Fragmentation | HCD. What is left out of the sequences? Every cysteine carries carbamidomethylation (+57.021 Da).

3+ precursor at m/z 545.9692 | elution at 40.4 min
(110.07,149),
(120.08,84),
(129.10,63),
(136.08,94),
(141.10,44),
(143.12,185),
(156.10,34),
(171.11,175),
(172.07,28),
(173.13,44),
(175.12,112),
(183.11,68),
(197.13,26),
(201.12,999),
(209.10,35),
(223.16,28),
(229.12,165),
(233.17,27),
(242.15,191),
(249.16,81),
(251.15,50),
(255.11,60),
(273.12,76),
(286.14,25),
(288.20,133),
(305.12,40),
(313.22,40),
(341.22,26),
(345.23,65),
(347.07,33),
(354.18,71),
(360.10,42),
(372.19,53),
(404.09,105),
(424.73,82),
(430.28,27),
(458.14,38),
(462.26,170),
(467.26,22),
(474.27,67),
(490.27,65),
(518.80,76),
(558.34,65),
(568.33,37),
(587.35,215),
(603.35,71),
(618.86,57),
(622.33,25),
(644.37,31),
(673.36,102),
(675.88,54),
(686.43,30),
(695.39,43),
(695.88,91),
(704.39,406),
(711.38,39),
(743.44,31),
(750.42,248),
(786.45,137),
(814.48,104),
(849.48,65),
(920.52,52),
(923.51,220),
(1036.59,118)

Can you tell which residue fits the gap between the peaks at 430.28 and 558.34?
The step is 128.06; glutamine (Q) has residue mass 128.06 and matches it.

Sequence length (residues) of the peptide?
The peptide has 15 residues.

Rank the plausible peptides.
DLGNTVIHLDQALAR
How sure: 99%

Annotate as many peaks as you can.
ion	m/z
imm(H)	110.07
int. LG-CO	143.12
int. LG	171.11
int. GN	172.07
y1	175.12
a2	201.12
int. IH-CO	223.16
b2	229.12
int. IH	251.15
int. GNT-H2O	255.11
int. GNT	273.12
b3	286.14
int. GNTV	372.19
y4	430.28
y8²⁺	462.26
y9²⁺	518.80
y5	558.34
y10²⁺	568.33
y11²⁺	618.86
y6	673.36
y12²⁺	675.88
y13-H2O²⁺	695.39
b13²⁺	695.88
y13²⁺	704.39
y7	786.45
y8	923.51
y9	1036.59

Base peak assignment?
The ion a2 accounts for m/z 201.12: the first 2 residues (DL), charge 1+, minus CO.

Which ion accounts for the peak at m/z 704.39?
The ion at m/z 704.39 is y13²⁺, corresponding to the last 13 residues (GNTVIHLDQALAR), charge 2+.

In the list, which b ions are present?
b2, b3 and b13.